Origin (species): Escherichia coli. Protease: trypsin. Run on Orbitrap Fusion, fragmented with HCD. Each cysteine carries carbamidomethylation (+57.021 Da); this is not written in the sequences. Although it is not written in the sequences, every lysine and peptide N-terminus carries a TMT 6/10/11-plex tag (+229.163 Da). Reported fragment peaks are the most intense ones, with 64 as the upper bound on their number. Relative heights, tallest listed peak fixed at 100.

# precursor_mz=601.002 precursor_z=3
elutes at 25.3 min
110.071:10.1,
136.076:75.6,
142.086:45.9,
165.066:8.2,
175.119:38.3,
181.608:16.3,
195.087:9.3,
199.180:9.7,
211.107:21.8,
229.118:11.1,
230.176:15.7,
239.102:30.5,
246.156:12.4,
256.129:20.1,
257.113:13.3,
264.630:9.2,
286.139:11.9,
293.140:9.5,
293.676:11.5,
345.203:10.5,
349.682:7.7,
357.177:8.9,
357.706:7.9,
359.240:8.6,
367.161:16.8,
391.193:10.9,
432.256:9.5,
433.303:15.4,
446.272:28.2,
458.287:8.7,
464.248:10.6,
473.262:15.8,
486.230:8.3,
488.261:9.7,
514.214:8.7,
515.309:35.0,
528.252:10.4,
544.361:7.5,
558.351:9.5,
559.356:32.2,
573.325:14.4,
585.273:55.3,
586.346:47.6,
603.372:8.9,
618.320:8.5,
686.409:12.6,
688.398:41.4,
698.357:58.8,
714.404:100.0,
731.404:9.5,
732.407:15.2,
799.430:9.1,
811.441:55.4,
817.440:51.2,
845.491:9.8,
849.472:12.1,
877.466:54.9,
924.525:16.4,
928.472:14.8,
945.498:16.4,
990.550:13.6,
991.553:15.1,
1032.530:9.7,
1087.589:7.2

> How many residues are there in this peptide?
Residues: 14.

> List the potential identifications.
DIGAQYIIIGHSER
Confidence in the match: 99%

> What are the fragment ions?
110.07: imm. H, 136.08: imm. Y, 175.12: y1, 195.09: internal GH, 264.63: y4++, 293.14: y5++, 349.68: y6++, 391.19: y3, 528.25: y4, 585.27: y5, 586.35: b4, 698.36: y6, 714.40: b5, 811.44: y7, 849.47: a6, 877.47: b6, 924.53: y8, 990.55: b7, 991.55: b7 13C, 1087.59: y9

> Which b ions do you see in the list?
b4, b5, b6 and b7.

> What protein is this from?
Triosephosphate isomerase (tpiA, P0A860), residues 85 to 98.

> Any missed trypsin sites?
It has none.

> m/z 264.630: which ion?
The m/z 264.630 peak is y4++, meaning the last 4 residues (HSER), charge 2+.